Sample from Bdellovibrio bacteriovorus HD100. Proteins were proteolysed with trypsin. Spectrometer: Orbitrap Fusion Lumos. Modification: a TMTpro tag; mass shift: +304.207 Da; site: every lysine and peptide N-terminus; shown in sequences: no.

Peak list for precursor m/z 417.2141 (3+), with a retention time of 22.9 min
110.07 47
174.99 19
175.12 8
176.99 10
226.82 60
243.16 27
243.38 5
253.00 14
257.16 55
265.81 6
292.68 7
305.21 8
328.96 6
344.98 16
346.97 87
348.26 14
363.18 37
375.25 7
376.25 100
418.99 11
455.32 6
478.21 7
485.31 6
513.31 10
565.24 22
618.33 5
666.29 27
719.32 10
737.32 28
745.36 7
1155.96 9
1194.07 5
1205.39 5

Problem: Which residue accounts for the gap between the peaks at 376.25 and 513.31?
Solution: The gap equals 137.06 and corresponds to histidine (H), which has a residue mass of 137.06.

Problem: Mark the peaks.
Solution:
175.12	y1
363.18	y3
478.21	y4
565.24	y5
666.29	y6
737.32	y7
376.25	b1
513.31	b2
257.16	b2++
292.68	b3++
719.32	y7-H2O
348.26	a1
485.31	a2
110.07	immonium H
305.21	cleaved tag

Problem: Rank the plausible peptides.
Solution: AHATSDMGR [near certain]

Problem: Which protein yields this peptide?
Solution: Endonuclease MutS2 (mutS, Q6MNH7), residues 18 to 26.

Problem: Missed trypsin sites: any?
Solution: Count: 0.

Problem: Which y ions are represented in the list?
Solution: y1, y3, y4, y5, y6 and y7.

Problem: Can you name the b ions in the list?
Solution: b1, b2 and b3.